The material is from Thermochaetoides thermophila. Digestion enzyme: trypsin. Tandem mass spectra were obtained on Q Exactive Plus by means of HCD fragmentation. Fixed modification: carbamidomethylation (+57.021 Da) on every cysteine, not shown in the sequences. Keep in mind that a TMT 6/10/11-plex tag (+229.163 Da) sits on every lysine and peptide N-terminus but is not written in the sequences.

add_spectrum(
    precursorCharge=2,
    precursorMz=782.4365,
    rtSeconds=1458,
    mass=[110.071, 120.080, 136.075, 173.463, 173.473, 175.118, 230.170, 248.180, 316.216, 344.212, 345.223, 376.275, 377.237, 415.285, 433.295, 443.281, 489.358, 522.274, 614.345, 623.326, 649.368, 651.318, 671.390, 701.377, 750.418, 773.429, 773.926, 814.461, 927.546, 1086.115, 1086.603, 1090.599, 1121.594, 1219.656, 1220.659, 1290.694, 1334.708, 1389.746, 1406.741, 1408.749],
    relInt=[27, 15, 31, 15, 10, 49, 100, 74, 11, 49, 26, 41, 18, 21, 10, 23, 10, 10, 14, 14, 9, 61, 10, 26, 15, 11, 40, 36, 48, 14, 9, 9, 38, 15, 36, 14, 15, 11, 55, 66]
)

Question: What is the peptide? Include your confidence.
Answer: NVGNSILYEAVR (99%)

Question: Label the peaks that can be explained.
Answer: whole tag (230.17), b1 (344.21), y1 (175.12), b7 (927.55), p-17^2 (773.93), y10 (1121.59), b6 (814.46), y11 (1220.66), Y immonium (136.08), y3 (345.22), b5 (701.38), b2 (443.28), a2 (415.29), y6 (750.42), b9 (1219.66), b4 (614.35), b10 (1290.69), b11 (1389.75), p-18^2 (773.43), a1 (316.22), b8 (1090.60)

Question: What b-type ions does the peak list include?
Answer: b1, b2, b4, b5, b6, b7, b8, b9, b10 and b11.